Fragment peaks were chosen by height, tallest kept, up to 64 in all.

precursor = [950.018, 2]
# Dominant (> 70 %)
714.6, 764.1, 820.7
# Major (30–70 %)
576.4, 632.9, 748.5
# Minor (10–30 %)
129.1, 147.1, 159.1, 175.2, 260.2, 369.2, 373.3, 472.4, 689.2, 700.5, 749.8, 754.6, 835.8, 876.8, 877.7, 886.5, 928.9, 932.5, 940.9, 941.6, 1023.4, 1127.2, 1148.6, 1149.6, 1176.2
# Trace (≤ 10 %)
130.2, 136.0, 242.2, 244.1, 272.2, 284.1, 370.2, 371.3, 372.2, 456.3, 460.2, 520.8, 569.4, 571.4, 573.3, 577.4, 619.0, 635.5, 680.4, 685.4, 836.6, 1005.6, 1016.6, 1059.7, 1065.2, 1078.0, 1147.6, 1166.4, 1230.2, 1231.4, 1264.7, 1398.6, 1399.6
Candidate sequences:
1. LDRQNMQHQLYVILK: 99%
PTMs: none
Elemental formula: C84H139N25O23S
Theoretical neutral mass: 1898.0196 Da
Share of listed intensity explained: 55%
Backbone bonds with an ion: 9 of 14
Source protein: Centrosomal protein of 55 kDa (Cep55, Q8BT07)
Position in protein: 367-381
Neutral mass: 1898.021 Da
Residues the ladder does not order: L1-M6
Ion assignments: {"129.1": "y1-H2O", "136.0": "imm Y", "147.1": "y1", "242.2": "y2-H2O", "260.2": "y2", "373.3": "y3", "472.4": "y4", "571.4": "y9(2+)", "576.4": "b9(2+)", "632.9": "b10(2+)", "635.5": "y5", "714.6": "b11(2+)", "748.5": "y6", "764.1": "b12(2+)", "820.7": "b13(2+)", "886.5": "b7", "940.9": "precursor-H2O(2+)", "1005.6": "b8-H2O", "1023.4": "b8", "1264.7": "b10", "1399.6": "a11"}

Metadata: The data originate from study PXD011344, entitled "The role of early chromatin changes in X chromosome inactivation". The biological source of the sample is Mus musculus. Protein digestion was performed with trypsin. Recorded with HCD fragmentation (instrument: Orbitrap Fusion). MS2 resolution: low (0.5 m/z tolerance).